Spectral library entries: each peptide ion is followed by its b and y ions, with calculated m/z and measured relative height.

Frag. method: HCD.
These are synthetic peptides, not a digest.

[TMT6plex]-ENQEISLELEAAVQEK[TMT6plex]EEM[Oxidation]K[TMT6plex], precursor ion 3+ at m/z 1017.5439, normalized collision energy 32
<pre>
- 359.213	6499 = b1
- 376.276	5898 = y1
- 473.256	3301 = b2
- 523.311	2600 = y2
- 569.831	3701 = y5^2
- 601.314	3999 = b3
- 634.352	1700 = y6^2
- 652.354	2000 = y3
- 698.381	3501 = y7^2
- 730.357	8901 = b4
- 747.916	2500 = y8^2
- 781.396	1500 = y4
- 783.434	2100 = y9^2
- 818.953	3101 = y10^2
- 843.441	10000 = b5
- 883.474	900 = y11^2
- 930.473	4099 = b6
- 940.016	2000 = y12^2
- 1004.537	1300 = y13^2
- 1043.557	3899 = b7
- 1061.079	600 = y14^2
- 1104.595	2100 = y15^2
- 1135.618	2800 = b16^2
- 1138.654	900 = y5
- 1161.137	1200 = y16^2
- 1172.600	4700 = b8
- 1200.139	2100 = b17^2
- 1225.659	800 = y17^2
- 1264.660	1899 = b18^2
- 1267.697	900 = y6
- 1285.684	1600 = b9
- 1338.178	1100 = b19^2
- 1395.755	800 = y7
- 1414.726	2900 = b10
- 1485.763	1000 = b11
- 1556.801	1100 = b12
</pre>

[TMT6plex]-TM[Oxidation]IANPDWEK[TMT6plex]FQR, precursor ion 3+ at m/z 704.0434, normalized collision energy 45
<pre>
- 175.119	10000 = y1
- 303.178	1801 = y2
- 331.218	6899 = b1
- 404.256	2100 = y4^2
- 450.246	1801 = y3
- 468.777	500 = y5^2
- 478.253	3301 = b2
- 561.817	6802 = y6^2
- 591.337	1600 = b3
- 662.374	1100 = b4
- 667.856	2500 = y8^2
- 724.878	600 = y9^2
- 760.396	800 = y10^2
- 776.417	800 = b5
- 807.504	2100 = y4
- 816.938	500 = y11^2
- 936.546	1400 = y5
- 968.506	2100 = b12^2
- 988.497	400 = b7
- 1122.626	3899 = y6
- 1237.653	1100 = y7
- 1334.705	3401 = y8
- 1448.748	700 = y9
- 1519.786	900 = y10
</pre>

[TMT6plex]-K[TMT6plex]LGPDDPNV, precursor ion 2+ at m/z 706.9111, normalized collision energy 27
<pre>
- 329.182	700 = y3
- 444.209	100 = y4
- 485.310	1899 = b5^2
- 542.824	10000 = b6^2
- 587.428	200 = b1
- 591.350	200 = b7^2
- 648.372	800 = b8^2
- 700.512	200 = b2
- 713.310	100 = y7
- 969.613	100 = b5
- 1084.640	500 = b6
</pre>

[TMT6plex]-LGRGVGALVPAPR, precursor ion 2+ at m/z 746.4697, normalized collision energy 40
<pre>
- 175.119	9482 = y1
- 272.172	4482 = y2
- 343.209	690 = y3
- 343.254	3103 = b1
- 400.276	1035 = b2
- 420.766	2413 = b7^2
- 440.262	6035 = y4
- 477.308	5347 = b8^2
- 526.843	6724 = b9^2
- 539.330	1724 = y5
- 546.835	690 = y11^2
- 556.377	1379 = b3
- 575.369	2759 = b10^2
- 610.887	1897 = b11^2
- 613.398	690 = b4
- 652.414	1035 = y6
- 780.473	1897 = y8
- 840.525	1724 = b7
- 879.541	1379 = y9
- 936.562	10000 = y10
- 953.609	4827 = b8
- 1052.678	4138 = b9
- 1149.685	862 = y12
- 1220.768	2241 = b11
- 1317.820	4482 = b12
</pre>

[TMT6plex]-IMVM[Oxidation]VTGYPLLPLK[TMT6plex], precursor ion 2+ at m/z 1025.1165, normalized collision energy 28
<pre>
- 343.254	1801 = b1
- 376.276	2200 = y1
- 474.295	1100 = b2
- 489.360	100 = y2
- 573.363	1300 = b3
- 586.413	10000 = y3
- 699.497	1100 = y4
- 720.399	1000 = b4
- 812.581	100 = y5
- 819.467	1400 = b5
- 909.633	4199 = y6
- 920.515	900 = b6
- 977.536	700 = b7
- 1072.697	400 = y7
- 1129.718	900 = y8
- 1140.599	2300 = b8
- 1230.766	800 = y9
- 1329.834	300 = y10
- 1350.736	300 = b10
- 1463.820	900 = b11
- 1476.870	100 = y11
</pre>

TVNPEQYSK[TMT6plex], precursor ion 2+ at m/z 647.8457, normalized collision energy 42
<pre>
- 201.123	3301 = b2
- 315.166	900 = b3
- 376.276	4800 = y1
- 463.308	10000 = y2
- 490.766	500 = y6^2
- 626.371	7900 = y3
- 754.430	4099 = y4
- 883.472	1899 = y5
- 980.525	2400 = y6
- 1094.568	400 = y7
</pre>